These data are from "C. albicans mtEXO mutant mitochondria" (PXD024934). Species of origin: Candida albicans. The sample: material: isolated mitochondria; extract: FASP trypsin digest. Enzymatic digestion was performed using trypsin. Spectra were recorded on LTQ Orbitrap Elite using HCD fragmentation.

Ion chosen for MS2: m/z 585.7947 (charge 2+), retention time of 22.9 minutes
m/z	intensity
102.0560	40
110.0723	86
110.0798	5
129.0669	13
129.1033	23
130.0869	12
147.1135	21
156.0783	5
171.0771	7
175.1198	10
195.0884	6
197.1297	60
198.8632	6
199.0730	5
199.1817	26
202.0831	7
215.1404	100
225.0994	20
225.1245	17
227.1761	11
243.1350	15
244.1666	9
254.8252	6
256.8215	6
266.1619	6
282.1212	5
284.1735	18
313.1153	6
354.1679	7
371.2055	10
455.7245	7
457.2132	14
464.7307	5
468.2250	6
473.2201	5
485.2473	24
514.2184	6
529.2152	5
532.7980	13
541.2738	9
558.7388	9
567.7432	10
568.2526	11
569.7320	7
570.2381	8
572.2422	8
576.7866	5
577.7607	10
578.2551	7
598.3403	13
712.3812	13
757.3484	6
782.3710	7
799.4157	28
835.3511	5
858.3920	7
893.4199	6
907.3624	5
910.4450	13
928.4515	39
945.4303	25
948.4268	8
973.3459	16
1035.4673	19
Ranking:
1) EIESNINSHK [confident]
Monoisotopic mass: 1169.5677 Da; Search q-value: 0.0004; Species: Candida albicans; Neutral mass: 1169.575 Da
Marked peaks: y1 = 147.1135 | y2 = 284.1735 | y3 = 371.2055 | y4 = 485.2473 | y5 = 598.3403 | y6 = 712.3812 | y7 = 799.4157 | y8 = 928.4515 | y8²⁺ = 464.7307 | b2 = 243.1350 | y1-H2O = 129.1033 | y1-NH3 = 130.0869 | y2-H2O = 266.1619 | y4-NH3 = 468.2250 | y8-H2O = 910.4450 | y8-H2O²⁺ = 455.7245 | b2-H2O = 225.1245 | b3-H2O = 354.1679 | b7-H2O = 782.3710 | a1 = 102.0560 | a2 = 215.1404 | parent-H2O²⁺ = 576.7866 | int(SN) = 202.0831 | int(SH) = 225.0994 | immonium H = 110.0723